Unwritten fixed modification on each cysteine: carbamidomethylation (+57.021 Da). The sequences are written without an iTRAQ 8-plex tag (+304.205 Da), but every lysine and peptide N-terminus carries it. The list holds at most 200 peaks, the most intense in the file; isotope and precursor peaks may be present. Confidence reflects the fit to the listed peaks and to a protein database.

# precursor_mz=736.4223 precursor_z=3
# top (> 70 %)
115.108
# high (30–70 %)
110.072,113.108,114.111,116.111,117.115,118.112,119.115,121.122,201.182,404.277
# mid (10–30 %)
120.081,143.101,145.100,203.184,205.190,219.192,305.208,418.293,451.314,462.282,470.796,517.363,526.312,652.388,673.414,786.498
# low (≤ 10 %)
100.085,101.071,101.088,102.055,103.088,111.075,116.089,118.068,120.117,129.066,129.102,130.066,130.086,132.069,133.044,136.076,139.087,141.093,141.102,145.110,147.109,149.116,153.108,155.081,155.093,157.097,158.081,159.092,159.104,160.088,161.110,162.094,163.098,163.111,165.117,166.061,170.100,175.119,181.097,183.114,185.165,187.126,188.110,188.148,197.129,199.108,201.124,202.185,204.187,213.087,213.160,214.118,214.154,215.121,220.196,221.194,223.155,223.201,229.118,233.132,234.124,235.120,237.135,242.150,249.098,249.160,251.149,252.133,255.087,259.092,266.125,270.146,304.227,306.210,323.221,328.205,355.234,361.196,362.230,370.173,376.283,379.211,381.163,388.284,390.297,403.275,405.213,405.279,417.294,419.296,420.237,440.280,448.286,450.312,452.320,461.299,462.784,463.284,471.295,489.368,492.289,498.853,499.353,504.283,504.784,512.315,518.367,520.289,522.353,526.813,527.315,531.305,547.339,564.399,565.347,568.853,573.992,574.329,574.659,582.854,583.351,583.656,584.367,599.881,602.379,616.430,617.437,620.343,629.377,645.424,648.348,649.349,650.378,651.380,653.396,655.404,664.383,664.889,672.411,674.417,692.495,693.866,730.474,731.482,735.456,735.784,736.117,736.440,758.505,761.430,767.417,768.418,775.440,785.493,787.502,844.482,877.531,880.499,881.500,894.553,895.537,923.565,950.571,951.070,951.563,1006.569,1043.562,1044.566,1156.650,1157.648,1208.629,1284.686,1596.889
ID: VPTAIHQLYLDSNK
Confidence: 0.99
Other candidates: none
PTMs: only the fixed ones
Formula: C86[13C]14H163N25[15N]2O28
Calculated monoisotopic mass: 2206.2571 Da
Intensity explained: 56%
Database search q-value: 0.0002
From protein: Prolargin (PRELP, P51888)
Protein positions: 240-253
Taxon: Homo sapiens
Residues whose order the peaks leave open: P2-T3, S12-N13
Labelled peaks: 451.314: y1, 652.388: y3, 767.417: y4, 880.499: y5, 1043.562: y6, 1156.650: y7, 404.277: b1, 602.379: b3, 673.414: b4, 786.498: b5, 923.565: b6, 462.282: b6++, 526.312: b7++, 582.854: b8++, 664.383: b9++, 584.367: b3-H2O, 655.404: b4-H2O, 376.283: a1, 645.424: a4, 758.505: a5, 252.133: int. PTA-H2O, 270.146: int. PTA, 405.213: int. QLY, 492.289: int. IHQL, 520.289: int. PTAIH, 648.348: int. PTAIHQ, 101.071: Imm-Q, 110.072: Imm-H, 136.076: Imm-Y, 113.108: tag reporter, 114.111: tag reporter, 115.108: tag reporter, 116.111: tag reporter, 117.115: tag reporter, 118.112: tag reporter, 119.115: tag reporter, 120.117: tag reporter, 121.122: tag reporter, 111.075: Imm-H isotope, 405.279: b1 isotope, 452.320: y1 isotope, 462.784: b6++ isotope, 463.284: b6++ 2nd isotope, 526.813: b7++ isotope, 527.315: b7++ 2nd isotope, 583.351: b8++ isotope, 649.349: int. PTAIHQ isotope, 653.396: y3 isotope, 664.889: b9++ isotope, 674.417: b4 isotope, 768.418: y4 isotope, 787.502: b5 isotope, 881.500: y5 isotope, 1044.566: y6 isotope, 1157.648: y7 isotope

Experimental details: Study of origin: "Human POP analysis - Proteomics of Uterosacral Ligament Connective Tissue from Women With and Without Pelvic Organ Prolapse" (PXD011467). Biological source: Homo sapiens. Sample conditions: material: uterosacral ligament connective tissue. The peptides come from proteins digested with trypsin. Mass spectrometer: Q Exactive.